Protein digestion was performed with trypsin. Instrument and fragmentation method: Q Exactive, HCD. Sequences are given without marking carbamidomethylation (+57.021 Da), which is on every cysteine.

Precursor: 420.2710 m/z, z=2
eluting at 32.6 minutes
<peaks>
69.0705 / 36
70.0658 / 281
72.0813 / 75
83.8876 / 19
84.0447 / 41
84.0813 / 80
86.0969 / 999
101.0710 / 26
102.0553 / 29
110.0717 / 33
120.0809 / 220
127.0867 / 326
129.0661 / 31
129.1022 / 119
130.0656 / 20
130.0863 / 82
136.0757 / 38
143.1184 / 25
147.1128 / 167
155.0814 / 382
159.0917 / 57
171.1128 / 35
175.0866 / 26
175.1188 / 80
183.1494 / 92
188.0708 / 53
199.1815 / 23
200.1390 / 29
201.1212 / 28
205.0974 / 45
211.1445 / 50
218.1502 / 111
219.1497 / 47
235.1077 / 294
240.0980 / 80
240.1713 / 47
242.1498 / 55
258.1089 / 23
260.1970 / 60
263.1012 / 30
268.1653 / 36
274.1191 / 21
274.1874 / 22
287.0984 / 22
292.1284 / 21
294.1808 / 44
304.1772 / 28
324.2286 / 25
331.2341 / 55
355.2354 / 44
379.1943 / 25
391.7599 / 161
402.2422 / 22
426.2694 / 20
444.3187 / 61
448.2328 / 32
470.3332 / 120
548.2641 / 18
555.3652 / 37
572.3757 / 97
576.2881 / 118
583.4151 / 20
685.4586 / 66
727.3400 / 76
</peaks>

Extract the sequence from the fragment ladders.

The precursor has m/z 420.2710 and charge 2+, which gives a neutral mass of 838.527 Da.

From a start of water plus a proton (19.018), the y ions read from the C-terminal end:
y1 147.1128: +128.0950 = K
y2 218.1502: +71.0374 = A
y3 331.2341: +113.0839 = L/I
y4 444.3187: +113.0846 = L/I
y5 572.3757: +128.0570 = Q
y6 685.4586: +113.0829 = L/I
From: last y ion; to: whole peptide (MH+); difference: 154.08 = a gap consistent with G + P

The b ladder begins at 1.007 (a proton) and is read from the N-terminus:
b2 155.0814: +154.0741 = a gap consistent with G + P
b3 268.1653: +113.0839 = L/I

Putting the steps together: <gap 154.0741>LQLLAK. This is not a full sequence. Read L as L or I.

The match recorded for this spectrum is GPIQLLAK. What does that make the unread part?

154.0741: GP, 154.074 by calculation
Total: 838.528 Da calculated, 838.527 Da from the precursor.

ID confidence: 0.99
Identified fragments:
Imm-P 70.0658
Imm-Q-NH3 84.0447
Imm-K-NH3 84.0813
Imm-L/I 86.0969
Imm-Q 101.0710
a2 127.0867
y1-H2O 129.1022
y1-NH3 130.0863
y1 147.1128
b2 155.0814
PI-CO internal 183.1494
y2-H2O 200.1390
y2-NH3 201.1212
PI internal 211.1445
y2 218.1502
a3 240.1713
IQ internal 242.1498
b3 268.1653
y3 331.2341
IQL internal 355.2354
b4-NH3 379.1943
y7²⁺ 391.7599
QLLA internal 426.2694
y4 444.3187
y5 572.3757
y6 685.4586